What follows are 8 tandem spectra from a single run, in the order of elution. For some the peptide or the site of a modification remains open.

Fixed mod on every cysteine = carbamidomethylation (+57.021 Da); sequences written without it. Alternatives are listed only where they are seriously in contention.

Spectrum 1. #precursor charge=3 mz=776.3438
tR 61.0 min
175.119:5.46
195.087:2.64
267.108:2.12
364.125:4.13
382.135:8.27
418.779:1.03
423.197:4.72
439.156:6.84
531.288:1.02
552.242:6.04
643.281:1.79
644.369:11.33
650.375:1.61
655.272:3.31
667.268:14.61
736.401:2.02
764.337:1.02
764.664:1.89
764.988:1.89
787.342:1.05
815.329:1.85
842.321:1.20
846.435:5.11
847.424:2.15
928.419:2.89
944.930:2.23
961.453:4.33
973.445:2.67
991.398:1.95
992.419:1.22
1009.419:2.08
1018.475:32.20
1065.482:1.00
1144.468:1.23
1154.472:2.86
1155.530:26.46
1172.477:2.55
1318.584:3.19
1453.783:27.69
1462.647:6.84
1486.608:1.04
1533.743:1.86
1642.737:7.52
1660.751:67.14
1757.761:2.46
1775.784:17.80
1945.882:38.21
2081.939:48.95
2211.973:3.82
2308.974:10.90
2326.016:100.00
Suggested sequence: DEHGIDPTGSYHGDSDLQLDR
Confidence: 99%
Chemical formula: C96H143N29O39
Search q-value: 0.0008
Residues whose order the peaks leave open: E2-H3, P7-T8, G9-S10, S15-D16, Q18-D20
Identified fragments: 175.119 = y1 | 531.288 = y4 | 644.369 = y5 | 846.435 = y7 | 961.453 = y8 | 1018.475 = y9 | 1155.530 = y10 | 1318.584 = y11 | 1462.647 = y13 | 1660.751 = y15 | 1775.784 = y16 | 944.930 = y17++ | 1945.882 = y18 | 973.445 = y18++ | 2211.973 = y20 | 382.135 = b3 | 439.156 = b4 | 552.242 = b5 | 667.268 = b6 | 1009.419 = b10 | 1172.477 = b11 | 655.272 = b12++ | 842.321 = b16++ | 1642.737 = y15-H2O | 1757.761 = y16-H2O | 364.125 = b3-H2O | 991.398 = b10-H2O | 1154.472 = b11-H2O | 195.087 = HG internal | 267.108 = EH internal | 423.197 = HGID internal | 643.281 = PTGSYH internal

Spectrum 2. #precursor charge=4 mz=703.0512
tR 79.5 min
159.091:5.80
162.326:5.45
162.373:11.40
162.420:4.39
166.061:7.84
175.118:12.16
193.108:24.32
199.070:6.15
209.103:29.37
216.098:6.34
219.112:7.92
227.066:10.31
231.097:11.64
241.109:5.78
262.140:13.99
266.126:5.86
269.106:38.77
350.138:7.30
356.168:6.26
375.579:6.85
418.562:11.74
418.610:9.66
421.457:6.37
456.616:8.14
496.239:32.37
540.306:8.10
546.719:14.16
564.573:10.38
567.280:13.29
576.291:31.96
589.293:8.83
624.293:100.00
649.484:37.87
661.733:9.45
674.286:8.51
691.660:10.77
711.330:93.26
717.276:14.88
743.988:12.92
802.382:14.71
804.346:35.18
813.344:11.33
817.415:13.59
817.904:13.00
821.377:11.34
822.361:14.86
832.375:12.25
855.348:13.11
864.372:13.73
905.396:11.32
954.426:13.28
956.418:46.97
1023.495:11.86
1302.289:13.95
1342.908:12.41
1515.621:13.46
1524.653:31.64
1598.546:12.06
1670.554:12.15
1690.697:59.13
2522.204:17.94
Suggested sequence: HMWFDNQIHEADTTEDQSGASFDK
Confidence: 90%
Chemical formula: C120H169N33O44S
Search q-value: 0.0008
Residues whose order the peaks leave open: H1-M2, W3-D5, N6-T13, T14-E15, D16-Q17, S21-F22, D23-K24
Identified fragments: 262.140 = y2 | 496.239 = y4 | 567.280 = y5 | 624.293 = y6 | 711.330 = y7 | 356.168 = y7++ | 954.426 = y9 | 269.106 = b2 | 717.276 = b5 | 813.344 = b13++ | 821.377 = y8-H2O | 822.361 = y8-NH3 | 350.138 = b5-H2O++ | 804.346 = b13-H2O++ | 855.348 = b14-NH3++ | 241.109 = a2 | 216.098 = QS internal | 231.097 = TE internal | 159.091 = Imm-W

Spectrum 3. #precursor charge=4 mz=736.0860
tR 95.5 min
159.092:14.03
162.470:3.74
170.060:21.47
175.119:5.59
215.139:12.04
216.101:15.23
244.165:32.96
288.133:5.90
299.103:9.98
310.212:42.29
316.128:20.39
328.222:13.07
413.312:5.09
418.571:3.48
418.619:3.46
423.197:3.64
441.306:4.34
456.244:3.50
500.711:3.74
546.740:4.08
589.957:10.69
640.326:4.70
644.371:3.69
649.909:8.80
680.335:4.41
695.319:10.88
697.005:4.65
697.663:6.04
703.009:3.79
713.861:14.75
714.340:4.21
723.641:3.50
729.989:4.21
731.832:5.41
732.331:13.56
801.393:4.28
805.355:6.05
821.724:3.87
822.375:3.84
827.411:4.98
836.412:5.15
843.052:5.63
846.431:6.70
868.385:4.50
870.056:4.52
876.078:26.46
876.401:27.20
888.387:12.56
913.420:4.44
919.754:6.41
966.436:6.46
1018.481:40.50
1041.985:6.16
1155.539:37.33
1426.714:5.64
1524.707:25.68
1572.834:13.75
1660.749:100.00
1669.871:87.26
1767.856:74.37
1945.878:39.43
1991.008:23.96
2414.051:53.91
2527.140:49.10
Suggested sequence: WEVISDEHGIDPTGSYHGDSDLQLDR
Confidence: 99%
Chemical formula: C126H185N35O47
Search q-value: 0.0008
Residues whose order the peaks leave open: W1-E2, S5-E7, G9-I10, P12-T13, G14-Y16, G18-D19, S20-D21, L22-D25
Identified fragments: 175.119 = y1 | 644.371 = y5 | 846.431 = y7 | 1018.481 = y9 | 1155.539 = y10 | 731.832 = y13++ | 1660.749 = y15 | 888.387 = y16++ | 1945.878 = y18 | 1041.985 = y19++ | 2414.051 = y22 | 805.355 = y22+++ | 2527.140 = y23 | 843.052 = y23+++ | 876.078 = y24+++ | 316.128 = b2 | 822.375 = y15-NH3++ | 288.133 = a2 | 423.197 = HGID internal | 159.092 = Imm-W

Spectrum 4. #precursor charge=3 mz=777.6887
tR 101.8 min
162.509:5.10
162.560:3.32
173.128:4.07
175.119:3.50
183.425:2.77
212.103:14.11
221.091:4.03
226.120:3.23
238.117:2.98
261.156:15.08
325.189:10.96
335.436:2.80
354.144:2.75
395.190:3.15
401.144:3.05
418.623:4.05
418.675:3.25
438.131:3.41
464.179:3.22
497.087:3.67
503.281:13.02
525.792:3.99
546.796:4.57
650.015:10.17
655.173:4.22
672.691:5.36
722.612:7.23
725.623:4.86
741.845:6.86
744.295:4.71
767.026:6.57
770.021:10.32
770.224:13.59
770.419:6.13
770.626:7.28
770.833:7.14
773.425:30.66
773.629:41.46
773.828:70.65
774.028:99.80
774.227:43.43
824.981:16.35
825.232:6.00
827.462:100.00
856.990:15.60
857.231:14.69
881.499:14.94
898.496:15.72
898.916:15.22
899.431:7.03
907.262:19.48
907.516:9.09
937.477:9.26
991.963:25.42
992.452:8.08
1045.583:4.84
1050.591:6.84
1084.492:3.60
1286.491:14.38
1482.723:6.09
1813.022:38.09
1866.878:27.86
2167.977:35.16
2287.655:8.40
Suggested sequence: YGQDATNVGDEGGFAPNILENK and a sodium ion in place of a proton (+21.982 Da), position not fixed by the fragments
Confidence: 90%
Identified fragments: 261.156 = y2 | 503.281 = y4 | 827.462 = y7 | 898.496 = y8 | 1045.583 = y9 | 741.845 = y14++ | 898.916 = y17++ | 991.963 = y19++ | 2167.977 = y21 | 1084.492 = y21++ | 221.091 = b2 | 464.179 = b4 | 1286.491 = b13 | 325.189 = PNI internal

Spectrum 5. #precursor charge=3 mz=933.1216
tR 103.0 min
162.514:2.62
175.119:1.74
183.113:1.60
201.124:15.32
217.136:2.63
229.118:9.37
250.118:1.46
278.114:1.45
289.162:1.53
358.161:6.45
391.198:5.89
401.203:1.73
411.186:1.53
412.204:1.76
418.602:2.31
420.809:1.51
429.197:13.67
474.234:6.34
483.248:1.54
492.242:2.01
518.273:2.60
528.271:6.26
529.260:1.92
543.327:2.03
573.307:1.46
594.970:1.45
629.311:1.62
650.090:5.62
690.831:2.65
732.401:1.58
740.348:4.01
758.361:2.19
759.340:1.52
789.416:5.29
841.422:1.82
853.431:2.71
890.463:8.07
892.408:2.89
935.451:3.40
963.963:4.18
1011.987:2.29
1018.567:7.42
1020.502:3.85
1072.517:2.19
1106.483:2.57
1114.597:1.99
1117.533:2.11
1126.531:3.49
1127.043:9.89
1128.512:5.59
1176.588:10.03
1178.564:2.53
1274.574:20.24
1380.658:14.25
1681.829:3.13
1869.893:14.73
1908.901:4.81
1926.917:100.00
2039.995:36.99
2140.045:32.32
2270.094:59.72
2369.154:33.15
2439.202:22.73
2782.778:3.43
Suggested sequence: N[+0.9840]LEAVETLGSTSTICSDKTGTLTQNR
Confidence: 98%
Chemical formula: C113H193N33O47S
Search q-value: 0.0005
Residues whose order the peaks leave open: N1-L2, E6-T7, S10-T11, S12-I14, C15-D17, T21-L22, T23-Q24
Identified fragments: 175.119 = y1 | 289.162 = y2 | 518.273 = y4 | 732.401 = y6 | 789.416 = y7 | 890.463 = y8 | 1018.567 = y9 | 1380.658 = y12 | 690.831 = y12++ | 1681.829 = y15 | 841.422 = y15++ | 1869.893 = y17 | 935.451 = y17++ | 1926.917 = y18 | 963.963 = y18++ | 2039.995 = y19 | 1020.502 = y19++ | 2270.094 = y21 | 2369.154 = y22 | 229.118 = b2 | 358.161 = b3 | 429.197 = b4 | 528.271 = b5 | 758.361 = b7 | 1908.901 = y18-H2O | 1011.987 = y19-NH3++ | 1126.531 = y21-H2O++ | 1127.043 = y21-NH3++ | 1176.588 = y22-NH3++ | 411.186 = b4-H2O | 740.348 = b7-H2O | 853.431 = b8-H2O | 201.124 = a2 | 401.203 = a4

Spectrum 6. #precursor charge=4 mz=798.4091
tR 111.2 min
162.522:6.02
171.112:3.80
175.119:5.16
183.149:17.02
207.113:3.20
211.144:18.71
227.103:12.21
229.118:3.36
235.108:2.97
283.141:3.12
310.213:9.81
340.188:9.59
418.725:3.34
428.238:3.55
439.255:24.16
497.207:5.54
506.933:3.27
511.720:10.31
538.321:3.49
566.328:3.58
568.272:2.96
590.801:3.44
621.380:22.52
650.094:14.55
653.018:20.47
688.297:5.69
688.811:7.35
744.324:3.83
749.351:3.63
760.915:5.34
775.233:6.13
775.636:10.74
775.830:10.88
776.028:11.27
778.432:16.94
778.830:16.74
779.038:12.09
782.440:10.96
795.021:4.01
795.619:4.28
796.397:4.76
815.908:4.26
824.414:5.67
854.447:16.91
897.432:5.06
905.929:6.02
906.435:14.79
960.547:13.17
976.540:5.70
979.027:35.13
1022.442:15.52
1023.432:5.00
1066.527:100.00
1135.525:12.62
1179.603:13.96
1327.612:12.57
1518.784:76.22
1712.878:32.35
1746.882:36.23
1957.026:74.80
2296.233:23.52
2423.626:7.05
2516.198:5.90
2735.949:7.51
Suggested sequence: unknown

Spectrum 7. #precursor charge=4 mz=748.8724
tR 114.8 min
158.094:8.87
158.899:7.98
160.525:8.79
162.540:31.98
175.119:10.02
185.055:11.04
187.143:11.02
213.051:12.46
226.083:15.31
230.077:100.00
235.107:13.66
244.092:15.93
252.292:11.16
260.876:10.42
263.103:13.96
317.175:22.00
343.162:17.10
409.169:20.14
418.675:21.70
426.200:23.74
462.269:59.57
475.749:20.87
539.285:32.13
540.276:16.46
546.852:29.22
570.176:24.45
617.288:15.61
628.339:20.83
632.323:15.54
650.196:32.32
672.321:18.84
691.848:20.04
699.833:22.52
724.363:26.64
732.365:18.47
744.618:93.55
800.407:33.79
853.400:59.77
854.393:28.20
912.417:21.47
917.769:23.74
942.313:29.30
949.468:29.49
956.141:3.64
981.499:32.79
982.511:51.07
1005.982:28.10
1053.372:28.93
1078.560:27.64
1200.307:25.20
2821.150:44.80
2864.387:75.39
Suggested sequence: KLLEAHEEQNAEAFTEAVKEFDSISR picked at isotope +1
Confidence: 90%
Chemical formula: C130H203N35O46
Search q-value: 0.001
Source protein: Beta-soluble NSF attachment protein-like isoform X1 (LOC113120473, A0A6P6RK83)
Residues whose order the peaks leave open: K1-E8, N10-A11, F14-V18, F21-D22, S23-S25
Identified fragments: 175.119 = y1 | 462.269 = y4 | 724.363 = y6 | 853.400 = y7 | 981.499 = y8 | 800.407 = y14++ | 475.749 = b8++ | 1078.560 = b9 | 632.323 = b11++ | 732.365 = b13++ | 1005.982 = b18++ | 158.094 = y1-NH3 | 912.417 = b16-NH3++ | 982.511 = y8 isotope

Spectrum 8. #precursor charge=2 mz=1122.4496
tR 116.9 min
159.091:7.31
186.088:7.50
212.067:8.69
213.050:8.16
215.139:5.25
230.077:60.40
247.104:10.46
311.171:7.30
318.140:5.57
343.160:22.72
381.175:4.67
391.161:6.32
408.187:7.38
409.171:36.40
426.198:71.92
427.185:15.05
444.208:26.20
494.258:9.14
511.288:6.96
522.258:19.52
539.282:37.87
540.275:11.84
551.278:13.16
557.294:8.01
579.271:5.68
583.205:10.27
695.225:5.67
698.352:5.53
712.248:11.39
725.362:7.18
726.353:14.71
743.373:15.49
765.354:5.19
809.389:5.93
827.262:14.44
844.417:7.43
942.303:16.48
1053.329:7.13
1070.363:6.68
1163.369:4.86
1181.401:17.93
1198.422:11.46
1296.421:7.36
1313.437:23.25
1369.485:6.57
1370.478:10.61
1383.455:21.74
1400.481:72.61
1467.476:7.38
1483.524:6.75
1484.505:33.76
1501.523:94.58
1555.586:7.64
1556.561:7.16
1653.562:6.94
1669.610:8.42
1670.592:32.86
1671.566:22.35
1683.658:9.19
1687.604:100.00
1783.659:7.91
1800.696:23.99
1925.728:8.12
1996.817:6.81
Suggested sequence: DNLTLWTSDQQDDEGGEANN + a sodium ion in place of a proton (+21.982 Da) (site open)
Confidence: 90%
Source protein: 14-3-3 protein gamma-1-like (LOC113068051, A0A6P6MJ19)
Identified fragments: 247.104 = y2 | 318.140 = y3 | 583.205 = y6 | 712.248 = y7 | 942.303 = y9 | 1070.363 = y10 | 1198.422 = y11 | 1313.437 = y12 | 1400.481 = y13 | 1501.523 = y14 | 1687.604 = y15 | 1800.696 = y16 | 230.077 = b2 | 343.160 = b3 | 444.208 = b4 | 557.294 = b5 | 743.373 = b6 | 844.417 = b7 | 695.225 = y7-NH3 | 1053.329 = y10-NH3 | 1181.401 = y11-NH3 | 1296.421 = y12-NH3 | 1383.455 = y13-NH3 | 1483.524 = y14-H2O | 1484.505 = y14-NH3 | 1669.610 = y15-H2O | 1670.592 = y15-NH3 | 1783.659 = y16-NH3 | 1996.817 = y18-H2O | 212.067 = b2-H2O | 213.050 = b2-NH3 | 426.198 = b4-H2O | 427.185 = b4-NH3 | 539.282 = b5-H2O | 725.362 = b6-H2O | 726.353 = b6-NH3 | 186.088 = AN internal | 215.139 = LT internal | 159.091 = Imm-W

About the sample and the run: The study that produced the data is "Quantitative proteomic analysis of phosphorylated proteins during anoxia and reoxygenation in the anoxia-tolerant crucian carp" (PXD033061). Sample from Carassius carassius. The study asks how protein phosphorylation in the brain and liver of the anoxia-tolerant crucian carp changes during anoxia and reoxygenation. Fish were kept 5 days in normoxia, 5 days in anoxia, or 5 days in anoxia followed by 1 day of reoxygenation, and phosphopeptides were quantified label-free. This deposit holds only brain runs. Conditions of this sample: material: brain; extract: phosphopeptides (TiO2 enrichment). The digest was prepared with trypsin. Run on Q Exactive.